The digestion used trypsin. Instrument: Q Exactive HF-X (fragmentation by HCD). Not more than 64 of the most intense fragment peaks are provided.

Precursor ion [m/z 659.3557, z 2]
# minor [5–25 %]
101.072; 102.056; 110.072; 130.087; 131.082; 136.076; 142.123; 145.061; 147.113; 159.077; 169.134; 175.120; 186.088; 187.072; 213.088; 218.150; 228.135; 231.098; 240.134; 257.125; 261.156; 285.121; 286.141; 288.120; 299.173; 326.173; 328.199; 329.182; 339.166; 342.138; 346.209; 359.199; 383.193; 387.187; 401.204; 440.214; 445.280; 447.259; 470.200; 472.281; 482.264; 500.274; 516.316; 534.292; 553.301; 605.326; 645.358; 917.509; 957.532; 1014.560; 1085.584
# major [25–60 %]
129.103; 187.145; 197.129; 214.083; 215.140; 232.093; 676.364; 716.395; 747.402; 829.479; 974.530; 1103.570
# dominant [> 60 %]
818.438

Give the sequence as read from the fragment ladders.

The neutral mass is 1316.697 Da for the 2+ precursor at m/z 659.3557.

y ions read from the C-terminal end; the starting point is water plus a proton (19.018):
y1 147.113: +128.095 = K
y2 261.156: +114.043 = N
y4 447.259: +186.103 = a mass that would fit S + V
y5 534.292: +87.033 = S
y6 605.326: +71.034 = A
y7 676.364: +71.038 = A
y8 747.402: +71.038 = A
y9 818.438: +71.036 = A
y10 917.509: +99.071 = V
y11 974.530: +57.021 = G
y12 1103.570: +129.040 = E
What is left from the last y ion to MH+: 214.13 = a mass that would fit L/I + T

Start at 1.007 (a proton) and follow the b series from the N-terminus:
b2 215.140: +214.133 = a mass that would fit L/I + T
b ion 401.204: +186.064 = a mass that would fit W, or A + D, or E + G
b ion 500.274: +99.070 = V

Combined: <214.133>EGVAAAAS<186.103>NK. These steps give only the mass of each gap.

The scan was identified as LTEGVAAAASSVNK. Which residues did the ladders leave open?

The gap of 214.133 is LT, calculated 214.132.
The gap of 186.103 is SV, calculated 186.100.
Total: 1316.694 Da calculated, 1316.697 Da from the precursor.

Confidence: confident
Labelled peaks: y1 +K (147.11), y2 +N (261.16), y4 +SV (447.26), y5 +S (534.29), y6 +A (605.33), y7 +A (676.36), y8 +A (747.40), y9 +A (818.44), y10 +V (917.51), y11 +G (974.53), y12 +E (1103.57), b2 +LT (215.14), b4 +EG (401.20), b5 +V (500.27), y1-H2O (129.10), y1-NH3 (130.09), b2-H2O (197.13), b3-H2O (326.17), b4-H2O (383.19), b5-H2O (482.26), b6-H2O (553.30), a2 (187.15), a5 (472.28), AS-CO internal (131.08), AS internal (159.08), EG internal (187.07), TE-H2O internal (213.09), GVA internal (228.14), TE internal (231.10), EGV internal (286.14), TEG internal (288.12), GVAA internal (299.17), TEGV internal (387.19), immonium E (102.06)